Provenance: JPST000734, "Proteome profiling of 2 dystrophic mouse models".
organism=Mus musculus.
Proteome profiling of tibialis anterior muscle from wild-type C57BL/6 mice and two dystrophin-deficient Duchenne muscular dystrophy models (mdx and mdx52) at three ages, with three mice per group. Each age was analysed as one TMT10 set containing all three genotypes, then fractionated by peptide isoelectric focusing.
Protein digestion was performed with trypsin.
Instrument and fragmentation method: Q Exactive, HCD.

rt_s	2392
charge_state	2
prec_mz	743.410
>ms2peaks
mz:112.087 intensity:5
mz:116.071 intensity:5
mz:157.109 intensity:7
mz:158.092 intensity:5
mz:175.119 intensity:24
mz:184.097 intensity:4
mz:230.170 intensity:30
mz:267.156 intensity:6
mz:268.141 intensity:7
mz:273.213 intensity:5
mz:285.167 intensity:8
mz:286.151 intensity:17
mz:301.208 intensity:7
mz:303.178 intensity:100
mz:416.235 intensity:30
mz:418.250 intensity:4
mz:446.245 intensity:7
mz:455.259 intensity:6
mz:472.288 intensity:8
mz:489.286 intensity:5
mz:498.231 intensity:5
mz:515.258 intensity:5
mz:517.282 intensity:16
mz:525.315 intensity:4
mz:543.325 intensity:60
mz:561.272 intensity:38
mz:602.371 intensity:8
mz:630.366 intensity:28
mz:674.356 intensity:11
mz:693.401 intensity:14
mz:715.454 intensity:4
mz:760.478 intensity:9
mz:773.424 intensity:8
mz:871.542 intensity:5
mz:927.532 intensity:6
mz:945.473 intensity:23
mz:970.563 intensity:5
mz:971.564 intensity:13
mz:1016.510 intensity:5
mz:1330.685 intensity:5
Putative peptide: (+229.16)-ADTLLK(+100.02)PDQR, probability 0.90
Explained intensity: 57%
Bond coverage: 7 of 9
Source protein: Titin (Ttn, A2ASS6)
Position in protein: 15516-15525
Taxon: Mus musculus
Measured neutral mass: 1484.805 Da
Identified fragments:
| m/z | ion |
|---|---|
| 303.18 | y2 |
| 230.17 | intact tag |
| 416.24 | b2 |
| 630.37 | b4 |
| 175.12 | y1 |
| 286.15 | y2-NH3 |
| 517.28 | b3 |
| 971.56 | b6 |
| 602.37 | a4 |
| 285.17 | y2-H2O |
| 301.21 | b1 |
| 157.11 | y1-H2O |
| 112.09 | R-NH3 immonium |
| 158.09 | y1-NH3 |
| 273.21 | a1 |
| 515.26 | y4 |
| 498.23 | y4-NH3 |
| 489.29 | a3 |